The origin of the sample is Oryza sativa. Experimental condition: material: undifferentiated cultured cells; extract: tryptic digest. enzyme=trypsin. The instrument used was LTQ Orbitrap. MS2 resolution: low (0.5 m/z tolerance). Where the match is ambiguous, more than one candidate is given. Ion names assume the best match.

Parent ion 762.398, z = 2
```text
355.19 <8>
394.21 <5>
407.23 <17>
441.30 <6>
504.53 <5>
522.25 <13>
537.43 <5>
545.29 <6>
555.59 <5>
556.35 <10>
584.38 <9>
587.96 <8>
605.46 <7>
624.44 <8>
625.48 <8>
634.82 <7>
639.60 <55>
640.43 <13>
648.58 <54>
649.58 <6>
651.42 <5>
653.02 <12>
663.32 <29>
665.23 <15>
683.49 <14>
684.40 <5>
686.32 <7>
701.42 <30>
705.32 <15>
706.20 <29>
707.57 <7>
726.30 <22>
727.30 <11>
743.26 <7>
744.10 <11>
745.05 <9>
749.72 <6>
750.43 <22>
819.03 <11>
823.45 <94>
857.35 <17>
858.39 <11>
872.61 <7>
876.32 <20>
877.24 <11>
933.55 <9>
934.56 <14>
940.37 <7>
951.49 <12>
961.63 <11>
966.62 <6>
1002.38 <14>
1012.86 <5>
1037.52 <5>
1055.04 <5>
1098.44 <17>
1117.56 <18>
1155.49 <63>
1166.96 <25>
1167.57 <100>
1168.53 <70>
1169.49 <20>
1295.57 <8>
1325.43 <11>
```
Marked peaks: y3 = 407.23, y4 = 522.25, y6 = 726.30, y7 = 823.45, y8 = 951.49, y9 = 1098.44, y10 = 1155.49, y11^2+ = 634.82, y12^2+ = 663.32, b7 = 701.42, b11 = 1117.56, y5-H2O = 651.42, b6-NH3 = 556.35, a6 = 545.29, y6 isotope = 727.30
Possible peptides:
  VVGIGFQPGFDPYK, probability 0.99
Modified residues: none
Chemical formula: C74H106N16O19
Monoisotopic mass: 1522.7820 Da
Cleavages seen: 9 of 13
Measured neutral mass: 1522.781 Da